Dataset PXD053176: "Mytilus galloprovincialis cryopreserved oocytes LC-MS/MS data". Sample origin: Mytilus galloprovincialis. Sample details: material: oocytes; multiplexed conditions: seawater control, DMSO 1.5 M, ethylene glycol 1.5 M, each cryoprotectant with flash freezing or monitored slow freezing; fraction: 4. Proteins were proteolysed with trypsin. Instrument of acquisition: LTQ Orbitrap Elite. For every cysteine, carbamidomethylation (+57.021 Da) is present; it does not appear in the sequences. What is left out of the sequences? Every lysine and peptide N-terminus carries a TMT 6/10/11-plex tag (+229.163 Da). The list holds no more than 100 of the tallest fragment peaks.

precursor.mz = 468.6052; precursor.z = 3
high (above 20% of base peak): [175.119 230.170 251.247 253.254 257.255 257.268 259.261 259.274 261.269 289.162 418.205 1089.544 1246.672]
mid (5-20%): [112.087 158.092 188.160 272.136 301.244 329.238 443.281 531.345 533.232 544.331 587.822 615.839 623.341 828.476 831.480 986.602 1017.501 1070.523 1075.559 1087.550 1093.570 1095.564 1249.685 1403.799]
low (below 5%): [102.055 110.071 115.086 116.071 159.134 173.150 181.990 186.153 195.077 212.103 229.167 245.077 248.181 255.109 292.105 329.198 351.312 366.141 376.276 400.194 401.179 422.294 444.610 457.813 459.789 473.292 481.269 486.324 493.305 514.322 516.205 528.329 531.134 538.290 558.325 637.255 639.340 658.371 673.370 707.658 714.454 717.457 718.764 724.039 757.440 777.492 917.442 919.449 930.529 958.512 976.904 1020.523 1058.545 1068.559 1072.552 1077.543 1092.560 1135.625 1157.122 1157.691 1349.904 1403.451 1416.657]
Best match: VNAKDENR
Posterior probability: 99%
Modifications: only the fixed ones; Chemical formula: C53[13C]8H104N16[15N]2O19; Calculated mass: 1402.7934 Da; Precursor mass error: +0.2 ppm; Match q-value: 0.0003; Taxon: Mytilus galloprovincialis; Order not shown by the fragments: none
Assigned peaks:
ion	m/z
imm E	102.06
imm R-NH3	112.09
y1-NH3	158.09
y1	175.12
whole tag	230.17
y2-NH3	272.14
y2	289.16
a1	301.24
b1	329.24
y3-H2O	400.19
y3-NH3	401.18
y3	418.21
b2	443.28
y6++	481.27
a3	486.32
b3	514.32
y4-NH3	516.21
y4	533.23
y7++	538.29
b6++	558.33
b5	986.60
y7-NH3	1058.55
prec	1403.80